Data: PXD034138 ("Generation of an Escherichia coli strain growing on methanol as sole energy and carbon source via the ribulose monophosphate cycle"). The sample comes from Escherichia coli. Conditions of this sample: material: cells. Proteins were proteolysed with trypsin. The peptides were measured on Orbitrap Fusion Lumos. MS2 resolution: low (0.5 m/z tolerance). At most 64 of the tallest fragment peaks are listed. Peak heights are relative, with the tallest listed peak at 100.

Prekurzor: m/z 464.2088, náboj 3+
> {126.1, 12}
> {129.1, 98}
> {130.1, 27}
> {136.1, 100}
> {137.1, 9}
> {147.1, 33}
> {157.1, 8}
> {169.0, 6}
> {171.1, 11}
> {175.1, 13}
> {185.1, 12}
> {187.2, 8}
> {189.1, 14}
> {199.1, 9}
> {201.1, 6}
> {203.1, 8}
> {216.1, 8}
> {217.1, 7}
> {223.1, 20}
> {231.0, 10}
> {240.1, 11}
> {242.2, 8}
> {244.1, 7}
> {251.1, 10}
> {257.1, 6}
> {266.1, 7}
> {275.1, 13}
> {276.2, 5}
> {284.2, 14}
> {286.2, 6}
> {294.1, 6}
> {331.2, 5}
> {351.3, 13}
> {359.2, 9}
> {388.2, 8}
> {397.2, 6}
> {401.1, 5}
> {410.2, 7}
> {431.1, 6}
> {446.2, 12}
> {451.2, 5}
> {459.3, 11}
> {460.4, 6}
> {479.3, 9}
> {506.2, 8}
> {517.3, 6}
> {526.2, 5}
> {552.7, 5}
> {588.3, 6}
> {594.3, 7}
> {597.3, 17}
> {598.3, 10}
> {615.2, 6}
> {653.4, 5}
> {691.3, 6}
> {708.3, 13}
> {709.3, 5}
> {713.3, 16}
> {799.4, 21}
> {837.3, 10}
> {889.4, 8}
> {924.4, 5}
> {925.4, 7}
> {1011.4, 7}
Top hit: ESYSSENDKGFK
P(correct): 99%
Chemical formula: C59H87N15O24
Mass error: -0.2 ppm
Matched intensity: 44%
Cleavages seen: 9 of 11
Source protein: T-protein (tyrA, P07023)
Precursor neutral mass: 1389.605 Da
Identified fragments: 129.1: y1-H2O; 136.1: immonium Y; 147.1: y1; 189.1: a2; 199.1: b2-H2O; 240.1: y4²⁺; 294.1: y2; 351.3: y3; 479.3: y4; 506.2: y9²⁺; 594.3: y5; 708.3: y6; 709.3: y6+i; 837.3: y7; 924.4: y8; 1011.4: y9